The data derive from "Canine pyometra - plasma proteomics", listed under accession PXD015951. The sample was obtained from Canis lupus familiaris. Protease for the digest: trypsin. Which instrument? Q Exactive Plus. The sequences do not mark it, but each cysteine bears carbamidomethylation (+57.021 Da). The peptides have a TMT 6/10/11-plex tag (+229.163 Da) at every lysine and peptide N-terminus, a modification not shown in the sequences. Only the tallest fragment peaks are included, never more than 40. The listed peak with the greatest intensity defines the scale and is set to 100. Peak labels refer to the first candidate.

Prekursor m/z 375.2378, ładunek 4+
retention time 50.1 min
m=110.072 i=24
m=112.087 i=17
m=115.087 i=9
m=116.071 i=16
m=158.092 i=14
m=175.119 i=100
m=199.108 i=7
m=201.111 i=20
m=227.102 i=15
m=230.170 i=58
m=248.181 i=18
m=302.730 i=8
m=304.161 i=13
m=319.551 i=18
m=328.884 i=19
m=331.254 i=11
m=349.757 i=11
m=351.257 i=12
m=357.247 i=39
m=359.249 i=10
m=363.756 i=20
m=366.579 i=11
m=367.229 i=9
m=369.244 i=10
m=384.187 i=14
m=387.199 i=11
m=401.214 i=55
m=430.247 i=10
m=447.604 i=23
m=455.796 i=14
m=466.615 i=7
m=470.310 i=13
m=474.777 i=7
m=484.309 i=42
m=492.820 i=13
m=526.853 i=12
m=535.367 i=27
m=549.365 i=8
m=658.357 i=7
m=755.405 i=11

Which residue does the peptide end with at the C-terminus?
Arginine, symbol R.

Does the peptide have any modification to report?
No reportable modification.

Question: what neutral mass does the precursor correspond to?
1496.922 Da, obtained as 4 × (m/z − 1.00728).

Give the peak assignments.
175.119 is y1 +R | 304.161 is y2 +E | 401.214 is y3 +P | 201.111 is y3^2 | 658.357 is y6 +SGI | 755.405 is y7 +P | 492.820 is b5^2 | 328.884 is b5^3 | 549.365 is b6^2 +I | 366.579 is b6^3 | 158.092 is y1-NH3 | 384.187 is y3-NH3 | 363.756 is b2-NH3^2 | 455.796 is b4-NH3^2 | 484.309 is b5-NH3^2 | 199.108 is int(PE-CO) | 227.102 is int(PE) | 112.087 is Imm-R-NH3 | 230.170 is intact tag

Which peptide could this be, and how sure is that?
KRPSGIPER - confident

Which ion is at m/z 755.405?
m/z: 755.405 | Ion: y7 | Description: the last 7 residues (PSGIPER), charge 1+

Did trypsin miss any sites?
The number of missed sites is 1: after K1.

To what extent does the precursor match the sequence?
The m/z calculates to 375.2371, so the error is +1.9 ppm.